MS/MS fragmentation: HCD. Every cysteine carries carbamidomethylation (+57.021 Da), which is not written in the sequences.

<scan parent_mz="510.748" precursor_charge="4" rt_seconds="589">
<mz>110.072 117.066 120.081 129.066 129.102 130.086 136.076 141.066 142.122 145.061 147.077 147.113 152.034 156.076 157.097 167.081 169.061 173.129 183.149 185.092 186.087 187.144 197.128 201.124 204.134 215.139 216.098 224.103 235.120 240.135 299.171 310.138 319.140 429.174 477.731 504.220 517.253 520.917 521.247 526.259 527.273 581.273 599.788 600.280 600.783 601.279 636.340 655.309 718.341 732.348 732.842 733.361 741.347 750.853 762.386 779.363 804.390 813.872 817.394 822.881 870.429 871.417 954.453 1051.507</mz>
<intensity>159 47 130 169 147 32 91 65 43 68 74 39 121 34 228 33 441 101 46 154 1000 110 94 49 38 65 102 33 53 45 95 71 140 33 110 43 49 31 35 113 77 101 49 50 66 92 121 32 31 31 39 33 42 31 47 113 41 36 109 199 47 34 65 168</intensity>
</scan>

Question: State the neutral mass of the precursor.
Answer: Result 2038.963 Da; calc: (m/z − 1.00728) × 4.

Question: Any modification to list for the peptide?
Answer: No, there is none to report.

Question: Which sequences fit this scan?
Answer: GQLPSGSSQFPHGQKGQHY
Probability: 99%
Competing matches: none found

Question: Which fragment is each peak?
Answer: 186.087 b2+ | 169.061 b2-NH3+ | 157.097 internal PS-CO | 822.881 y15++ | 1051.507 y9+ | 110.072 imm H | 185.092 internal PS | 319.140 y2+ | 120.081 imm F | 779.363 y14++ | 526.259 y9++ | 477.731 y8++ | 817.394 y7+ | 216.098 internal SQ | 581.273 y16+++ | 299.171 b3+ | 136.076 imm Y | 145.061 internal SG | 954.453 y8+ | 235.120 internal PH | 599.788 y10++ | 117.066 internal SG-CO | 504.220 y4+ | 813.872 y15-H2O++ | 224.103 y3++ | 167.081 internal PS-H2O | 655.309 y11-NH3++ | 750.853 y13++

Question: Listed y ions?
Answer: y2, y3, y4, y7, y8, y9, y10, y13, y14, y15 and y16.